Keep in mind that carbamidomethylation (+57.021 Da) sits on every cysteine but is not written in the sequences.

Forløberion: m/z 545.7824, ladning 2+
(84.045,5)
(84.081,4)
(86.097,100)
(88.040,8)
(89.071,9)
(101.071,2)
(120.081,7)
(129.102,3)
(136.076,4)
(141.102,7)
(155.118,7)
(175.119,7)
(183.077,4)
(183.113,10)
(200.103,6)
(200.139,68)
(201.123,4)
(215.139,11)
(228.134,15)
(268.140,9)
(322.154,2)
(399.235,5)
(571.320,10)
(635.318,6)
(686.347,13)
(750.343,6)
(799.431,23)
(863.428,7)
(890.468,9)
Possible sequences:
#1 NIIDALEM[+15.9949]R, probable, 85%
PTMs: oxidation on M8
Elemental formula: C45H79N13O16S
Theoretical neutral mass: 1089.5488 Da
Backbone bonds with an ion: 5 of 8
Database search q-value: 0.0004
Measured neutral mass: 1089.550 Da
Stretches of unproven order: N1-I2, A5-E7
Annotated peaks: 84.045 = imm(E-H2O); 86.097 = imm(L/I); 88.040 = imm(D); 175.119 = y1; 200.139 = a2; 228.134 = b2; 322.154 = y2; 571.320 = y5-CH4SO; 635.318 = y5; 686.347 = y6-CH4SO; 750.343 = y6; 799.431 = y7-CH4SO; 863.428 = y7

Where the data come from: The sample originates from Homo sapiens. Quantitative label-free proteomics of neutrophil extracellular trap (NET) proteins released by ultra-pure neutrophils stimulated with PMA (NOX2-dependent) or the calcium ionophore A23187 (NOX2-independent) for 4 h. These runs hold NETs from three healthy donors, each stimulated with both agonists; the wider study also compares rheumatoid arthritis and lupus neutrophils. Sample details: material: neutrophil extracellular trap proteins (nuclease-released); treatment: PMA (phorbol 12-myristate 13-acetate); dose: 50 nM; time: 4 h stimulation; medium: RPMI 1640 with 2% human AB serum. Protease for the digest: trypsin. For these measurements the instrument was Q Exactive.